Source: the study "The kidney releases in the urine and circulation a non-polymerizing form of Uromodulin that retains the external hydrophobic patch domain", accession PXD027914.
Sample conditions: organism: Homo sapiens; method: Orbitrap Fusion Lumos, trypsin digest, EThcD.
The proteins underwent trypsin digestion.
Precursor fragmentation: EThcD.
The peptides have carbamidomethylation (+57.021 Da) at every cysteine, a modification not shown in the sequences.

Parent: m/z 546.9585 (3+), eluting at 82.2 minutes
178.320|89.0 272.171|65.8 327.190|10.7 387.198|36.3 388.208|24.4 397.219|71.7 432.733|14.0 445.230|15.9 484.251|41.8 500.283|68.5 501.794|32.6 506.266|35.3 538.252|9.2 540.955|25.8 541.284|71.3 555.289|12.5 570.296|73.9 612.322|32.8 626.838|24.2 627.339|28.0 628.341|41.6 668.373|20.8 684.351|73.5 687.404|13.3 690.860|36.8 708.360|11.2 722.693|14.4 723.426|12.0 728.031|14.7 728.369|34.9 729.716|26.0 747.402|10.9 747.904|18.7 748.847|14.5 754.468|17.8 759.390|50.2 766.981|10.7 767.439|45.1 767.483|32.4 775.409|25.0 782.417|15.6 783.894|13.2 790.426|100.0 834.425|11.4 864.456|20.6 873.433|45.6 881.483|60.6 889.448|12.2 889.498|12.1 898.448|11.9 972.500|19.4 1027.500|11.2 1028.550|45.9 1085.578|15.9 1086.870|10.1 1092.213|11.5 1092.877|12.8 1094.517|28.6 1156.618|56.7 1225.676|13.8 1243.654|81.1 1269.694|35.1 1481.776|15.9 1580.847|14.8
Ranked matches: {"ELHSAIVNFQIDPR": 0.99}
PTMs: none
Bonds covered: 13 of 13
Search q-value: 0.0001
Order not fixed by the main ion series: none
Annotated peaks: z11 1243.654; b10++ 570.296; b12++ 684.351; c3 397.219; precursor-NH3+++ 541.284; y4 500.283; y2 272.171; c8 881.483; c10 1156.618; z6 759.390; c9 1028.550; z7 873.433; c7 767.439; c4 484.251; y5 628.341; z12++ 690.860; y3 387.198; b9++ 506.266; c11 1269.694; z5 612.322; b11++ M+1 627.339; precursor-H2O+++ 540.955; y6 775.409; y6++ 388.208; b11++ 626.838; c6 668.373; b8 864.456; z8 972.500; z13++ M+1 747.904; y7++ 445.230; z9 1085.578; c13 1481.776; b8++ 432.733; c5 555.289; y7 889.448; z13++ 747.402